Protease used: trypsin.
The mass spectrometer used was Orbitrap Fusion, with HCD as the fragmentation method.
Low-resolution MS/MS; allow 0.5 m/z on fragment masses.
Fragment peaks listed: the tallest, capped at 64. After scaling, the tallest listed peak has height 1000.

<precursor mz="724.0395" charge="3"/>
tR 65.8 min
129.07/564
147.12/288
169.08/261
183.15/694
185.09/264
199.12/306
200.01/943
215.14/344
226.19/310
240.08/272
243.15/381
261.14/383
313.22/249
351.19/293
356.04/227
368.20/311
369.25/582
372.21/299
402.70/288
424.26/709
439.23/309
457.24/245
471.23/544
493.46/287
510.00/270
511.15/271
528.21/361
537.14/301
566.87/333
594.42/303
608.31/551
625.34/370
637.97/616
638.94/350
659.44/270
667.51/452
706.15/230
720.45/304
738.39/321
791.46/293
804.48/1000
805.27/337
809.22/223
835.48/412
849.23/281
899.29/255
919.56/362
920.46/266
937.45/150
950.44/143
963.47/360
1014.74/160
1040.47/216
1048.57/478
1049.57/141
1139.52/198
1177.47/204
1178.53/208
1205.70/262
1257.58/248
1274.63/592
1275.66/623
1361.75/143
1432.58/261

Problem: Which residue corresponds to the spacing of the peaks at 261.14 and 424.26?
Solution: Gap 163.12: tyrosine (Y), residue mass 163.06.

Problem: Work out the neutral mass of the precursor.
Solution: 2169.097 Da, from (m/z − 1.00728) × 3.

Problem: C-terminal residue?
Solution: Residue: lysine (K).

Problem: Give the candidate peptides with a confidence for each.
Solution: AQVSAAPLASPEEDPVALYNK, almost certain, 99%

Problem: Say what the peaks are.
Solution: 147.12 = y(1), 261.14 = y(2), 424.26 = y(3), 537.14 = y(4), 608.31 = y(5), 804.48 = y(7), 402.70 = y(7)^2, 919.56 = y(8), 1048.57 = y(9), 1177.47 = y(10), 1274.63 = y(11), 637.97 = y(11)^2, 1361.75 = y(12), 1432.58 = y(13), 200.01 = b(2), 457.24 = b(5), 528.21 = b(6), 625.34 = b(7), 313.22 = b(7)^2, 738.39 = b(8), 129.07 = y(1)-H2O, 243.15 = y(2)-H2O, 1257.58 = y(11)-NH3, 368.20 = b(4)-H2O, 439.23 = b(5)-H2O, 720.45 = b(8)-H2O, 791.46 = b(9)-H2O, 920.46 = y(8) iso1, 1049.57 = y(9) iso1

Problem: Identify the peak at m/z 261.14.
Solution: mz=261.14; ion=y(2); description=the last 2 residues (NK), charge 1+

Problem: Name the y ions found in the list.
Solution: y1, y2, y3, y4, y5, y7, y8, y9, y10, y11, y12 and y13.

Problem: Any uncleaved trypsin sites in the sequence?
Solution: Missed cleavages: none.

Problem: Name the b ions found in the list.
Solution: b2, b5, b6, b7 and b8.